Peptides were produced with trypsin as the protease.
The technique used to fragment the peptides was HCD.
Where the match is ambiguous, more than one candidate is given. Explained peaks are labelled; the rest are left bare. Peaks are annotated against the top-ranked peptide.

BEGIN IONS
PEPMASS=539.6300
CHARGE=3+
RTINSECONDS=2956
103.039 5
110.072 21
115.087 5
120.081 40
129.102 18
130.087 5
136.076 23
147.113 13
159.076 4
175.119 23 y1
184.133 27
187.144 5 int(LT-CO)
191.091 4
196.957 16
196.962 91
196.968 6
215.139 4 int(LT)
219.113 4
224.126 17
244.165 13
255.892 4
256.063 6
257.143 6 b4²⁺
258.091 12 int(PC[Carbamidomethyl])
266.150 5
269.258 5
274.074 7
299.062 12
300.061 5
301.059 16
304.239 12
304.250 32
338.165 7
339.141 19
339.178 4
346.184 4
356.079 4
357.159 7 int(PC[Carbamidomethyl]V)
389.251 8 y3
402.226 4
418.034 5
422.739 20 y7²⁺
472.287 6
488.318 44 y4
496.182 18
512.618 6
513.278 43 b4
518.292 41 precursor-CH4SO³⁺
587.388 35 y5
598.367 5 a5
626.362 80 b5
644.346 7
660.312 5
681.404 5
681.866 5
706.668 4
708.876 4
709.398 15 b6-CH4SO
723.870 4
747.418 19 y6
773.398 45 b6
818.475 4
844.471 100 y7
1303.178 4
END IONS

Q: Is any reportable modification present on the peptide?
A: Yes, record oxidation on M6 and carbamidomethylation on C8.

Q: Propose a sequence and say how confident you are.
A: NRLELM[Oxidation]PC[Carbamidomethyl]VVLTR (prob. 0.99)

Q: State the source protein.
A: Msx2-interacting protein (SPEN, Q96T58), residues 870 to 882.